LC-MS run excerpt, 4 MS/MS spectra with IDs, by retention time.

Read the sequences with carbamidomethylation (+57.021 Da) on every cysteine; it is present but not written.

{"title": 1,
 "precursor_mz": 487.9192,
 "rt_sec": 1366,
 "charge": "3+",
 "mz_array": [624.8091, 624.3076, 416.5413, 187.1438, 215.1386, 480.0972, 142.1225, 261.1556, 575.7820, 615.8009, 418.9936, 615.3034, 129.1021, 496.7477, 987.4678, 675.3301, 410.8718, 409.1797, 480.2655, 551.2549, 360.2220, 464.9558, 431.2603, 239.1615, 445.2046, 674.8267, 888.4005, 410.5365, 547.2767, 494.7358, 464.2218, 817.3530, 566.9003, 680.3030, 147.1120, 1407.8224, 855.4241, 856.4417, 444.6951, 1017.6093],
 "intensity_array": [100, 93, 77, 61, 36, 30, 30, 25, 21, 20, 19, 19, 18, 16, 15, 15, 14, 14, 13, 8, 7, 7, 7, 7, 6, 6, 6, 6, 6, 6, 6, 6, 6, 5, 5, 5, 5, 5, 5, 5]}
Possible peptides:
* ITPGTHASEHAVNK, probability 99%
Modified residues: none
Matched intensity: 70%
Source protein: Cytosolic iron-sulfur assembly component 2B (CIAO2B, Q9Y3D0)
Location: 121-134
Order not shown by the fragments: A7-H10
Ion assignments: y1-18 at 129.1021 | y1 at 147.1120 | a2 at 187.1438 | b2 at 215.1386 | y2 at 261.1556 | y3 at 360.2220 | y12^3+ at 416.5413 | y4 at 431.2603 | PGTHA internal at 464.2218 | y9^2+ at 496.7477 | y10^2+ at 547.2767 | PGTHAS internal at 551.2549 | y11^2+ at 575.7820 | y12-18^2+ at 615.3034 | y12-17^2+ at 615.8009 | y12^2+ at 624.3076 | y12^2+ iso1 at 624.8091 | y13^2+ at 674.8267 | y8 at 855.4241

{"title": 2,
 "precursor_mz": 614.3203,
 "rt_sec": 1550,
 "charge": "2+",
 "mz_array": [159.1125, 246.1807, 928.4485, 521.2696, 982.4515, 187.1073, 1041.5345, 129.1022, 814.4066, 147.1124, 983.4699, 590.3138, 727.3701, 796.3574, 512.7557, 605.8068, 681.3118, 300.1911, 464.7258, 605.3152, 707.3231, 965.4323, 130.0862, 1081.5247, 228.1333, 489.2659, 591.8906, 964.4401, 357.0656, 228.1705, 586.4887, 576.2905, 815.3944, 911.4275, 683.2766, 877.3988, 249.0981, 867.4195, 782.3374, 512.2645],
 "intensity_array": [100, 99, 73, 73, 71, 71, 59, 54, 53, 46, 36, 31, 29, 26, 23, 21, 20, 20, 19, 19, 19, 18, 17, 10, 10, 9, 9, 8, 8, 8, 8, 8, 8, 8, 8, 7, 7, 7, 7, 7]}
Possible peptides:
* SVLNSHTQDVK, probability 99%
Modified residues: none
Matched intensity: 84%
Source protein: Probable cytosolic iron-sulfur protein assembly protein CIAO1 (CIAO1, O76071)
Location: 144-154
Order not shown by the fragments: S1-V2, Q8-D9
Ion assignments: y1-18 at 129.1022 | y1-17 at 130.0862 | y1 at 147.1124 | a2 at 159.1125 | b2 at 187.1073 | LN internal at 228.1333 | y2-18 at 228.1705 | y2 at 246.1807 | b3 at 300.1911 | y8^2+ at 464.7258 | y4 at 489.2659 | y9-18^2+ at 512.2645 | y9-17^2+ at 512.7557 | y9^2+ at 521.2696 | y5 at 590.3138 | p-18^2+ at 605.3152 | p-17^2+ at 605.8068 | y6 at 727.3701 | y7 at 814.4066 | y8-17 at 911.4275 | y8 at 928.4485 | b9-18 at 964.4401 | b9-17 at 965.4323 | b9 at 982.4515 | y9 at 1041.5345 | b10 at 1081.5247

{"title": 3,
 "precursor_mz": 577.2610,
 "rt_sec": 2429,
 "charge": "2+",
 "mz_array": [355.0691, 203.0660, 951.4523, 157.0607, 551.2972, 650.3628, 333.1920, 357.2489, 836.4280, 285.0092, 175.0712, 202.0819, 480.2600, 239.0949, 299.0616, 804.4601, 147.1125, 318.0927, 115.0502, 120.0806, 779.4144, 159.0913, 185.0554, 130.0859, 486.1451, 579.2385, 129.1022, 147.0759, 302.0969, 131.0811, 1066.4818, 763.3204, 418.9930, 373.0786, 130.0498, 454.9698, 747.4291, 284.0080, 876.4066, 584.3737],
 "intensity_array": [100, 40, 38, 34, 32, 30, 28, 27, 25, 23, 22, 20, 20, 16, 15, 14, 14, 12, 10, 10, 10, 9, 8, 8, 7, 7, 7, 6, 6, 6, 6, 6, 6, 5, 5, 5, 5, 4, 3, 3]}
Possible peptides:
* SDDGEVAFWK, probability 99%
Modified residues: none
Matched intensity: 51%
Source protein: Probable cytosolic iron-sulfur protein assembly protein CIAO1 (CIAO1, O76071)
Location: 323-332
Order not shown by the fragments: none
Ion assignments: imm(F) at 120.0806 | y1-18 at 129.1022 | y1-17 at 130.0859 | y1 at 147.1125 | imm(W) at 159.0913 | a2 at 175.0712 | b2-18 at 185.0554 | b2 at 203.0660 | DGE internal at 302.0969 | b3 at 318.0927 | y2 at 333.1920 | y3 at 480.2600 | b5-18 at 486.1451 | y4 at 551.2972 | y5 at 650.3628 | y6 at 779.4144 | y7 at 836.4280 | y8 at 951.4523 | y9 at 1066.4818

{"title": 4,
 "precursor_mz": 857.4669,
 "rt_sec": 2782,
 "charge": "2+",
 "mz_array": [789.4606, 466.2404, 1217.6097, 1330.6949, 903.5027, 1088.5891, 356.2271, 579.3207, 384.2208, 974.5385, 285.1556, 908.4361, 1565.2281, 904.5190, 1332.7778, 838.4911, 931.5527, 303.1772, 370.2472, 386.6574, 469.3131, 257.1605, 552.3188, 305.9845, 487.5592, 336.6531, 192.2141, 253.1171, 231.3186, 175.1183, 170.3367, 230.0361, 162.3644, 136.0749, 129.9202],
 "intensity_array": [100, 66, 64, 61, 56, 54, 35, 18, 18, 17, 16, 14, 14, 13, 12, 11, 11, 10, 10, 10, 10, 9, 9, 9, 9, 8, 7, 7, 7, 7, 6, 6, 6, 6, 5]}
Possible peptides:
* VGGGLLENANPLIYQR, probability 99%
Modified residues: none
Matched intensity: 75%
Source protein: Cytosolic iron-sulfur assembly component 2B (CIAO2B, Q9Y3D0)
Location: 7-22
Order not shown by the fragments: V1-L5, P11-L12
Ion assignments: imm(Y) at 136.0749 | y1 at 175.1183 | GGGL internal at 285.1556 | y2 at 303.1772 | a5 at 356.2271 | b5 at 384.2208 | y3 at 466.2404 | y4 at 579.3207 | y6 at 789.4606 | y7 at 903.5027 | b10-17 at 908.4361 | y8 at 974.5385 | y9 at 1088.5891 | y10 at 1217.6097 | y11 at 1330.6949

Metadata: Species: Homo sapiens. The technique used to fragment the peptides was HCD.